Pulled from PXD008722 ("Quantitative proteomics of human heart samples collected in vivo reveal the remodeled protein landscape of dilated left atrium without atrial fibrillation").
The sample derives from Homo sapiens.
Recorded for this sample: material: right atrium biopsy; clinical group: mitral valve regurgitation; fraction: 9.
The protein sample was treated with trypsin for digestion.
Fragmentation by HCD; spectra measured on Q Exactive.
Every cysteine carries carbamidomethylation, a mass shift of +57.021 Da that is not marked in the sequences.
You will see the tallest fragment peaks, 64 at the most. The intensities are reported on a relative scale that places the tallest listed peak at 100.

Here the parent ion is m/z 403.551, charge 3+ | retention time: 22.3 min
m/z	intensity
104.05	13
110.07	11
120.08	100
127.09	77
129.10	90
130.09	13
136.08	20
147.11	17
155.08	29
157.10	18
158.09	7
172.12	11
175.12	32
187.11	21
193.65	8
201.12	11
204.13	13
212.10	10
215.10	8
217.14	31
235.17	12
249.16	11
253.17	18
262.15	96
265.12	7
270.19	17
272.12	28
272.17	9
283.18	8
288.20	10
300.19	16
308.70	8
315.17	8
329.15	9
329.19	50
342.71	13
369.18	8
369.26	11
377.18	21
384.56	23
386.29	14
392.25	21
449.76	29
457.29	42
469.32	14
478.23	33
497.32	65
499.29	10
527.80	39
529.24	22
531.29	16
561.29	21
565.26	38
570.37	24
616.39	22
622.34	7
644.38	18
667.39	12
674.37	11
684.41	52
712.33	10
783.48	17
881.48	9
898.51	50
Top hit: LRVQFSTDSR (confidence 99%)
Modified residues: none
Formula: C51H85N17O17
Explained intensity: 39%
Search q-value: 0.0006
Residues whose order the peaks leave open: L1-R2
Assigned peaks: 120.08 -> Imm-F | 127.09 -> b2-17^2 | 158.09 -> y1-17 | 175.12 -> y1 | 249.16 -> b4^2 | 253.17 -> b2-17 | 262.15 -> y2 | 270.19 -> b2 | 369.26 -> b3 | 377.18 -> y3 | 469.32 -> a4 | 478.23 -> y4 | 497.32 -> b4 | 565.26 -> y5 | 616.39 -> a5 | 644.38 -> b5 | 712.33 -> y6